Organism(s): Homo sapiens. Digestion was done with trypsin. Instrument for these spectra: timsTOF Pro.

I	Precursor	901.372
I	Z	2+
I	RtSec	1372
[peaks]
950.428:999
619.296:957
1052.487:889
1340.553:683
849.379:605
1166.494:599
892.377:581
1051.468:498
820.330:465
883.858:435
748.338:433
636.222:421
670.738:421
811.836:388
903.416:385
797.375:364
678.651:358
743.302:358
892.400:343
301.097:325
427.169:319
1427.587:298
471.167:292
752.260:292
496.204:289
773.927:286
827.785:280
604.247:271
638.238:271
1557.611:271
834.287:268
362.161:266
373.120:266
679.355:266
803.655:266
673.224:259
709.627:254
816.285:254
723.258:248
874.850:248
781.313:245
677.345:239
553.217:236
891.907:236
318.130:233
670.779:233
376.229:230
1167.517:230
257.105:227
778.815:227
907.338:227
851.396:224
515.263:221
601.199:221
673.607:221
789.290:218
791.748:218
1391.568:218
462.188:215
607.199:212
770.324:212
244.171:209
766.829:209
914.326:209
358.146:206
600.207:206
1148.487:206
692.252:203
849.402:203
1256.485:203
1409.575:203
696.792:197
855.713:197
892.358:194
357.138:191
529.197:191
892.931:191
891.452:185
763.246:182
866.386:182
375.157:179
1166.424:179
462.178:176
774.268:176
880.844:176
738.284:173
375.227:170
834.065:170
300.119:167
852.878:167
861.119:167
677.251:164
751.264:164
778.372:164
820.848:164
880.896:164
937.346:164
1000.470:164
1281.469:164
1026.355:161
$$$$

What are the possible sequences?
1. GSTESC(pam)N(deam)TTTEDEDLK: 99%

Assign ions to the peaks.
300.119 (internal STE-H2O), 318.130 (internal STE), 357.138 (b4-H2O), 375.157 (b4), 375.227 (y3), 462.178 (b5), 619.296 (y5), 636.222 (b6), 670.779 (y11++), 723.258 (a7), 748.338 (y6), 751.264 (b7), 778.815 (y13++), 820.330 (y14-H2O++), 834.287 (b8-H2O), 849.379 (y7), 892.358 (precursor-H2O++), 950.428 (y8), 1051.468 (y9), 1148.487 (y10-H2O), 1166.424 (b11-NH3), 1166.494 (y10), 1340.553 (y11), 1409.575 (y12-H2O), 1427.587 (y12)

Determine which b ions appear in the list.
b4, b5, b6 and b7.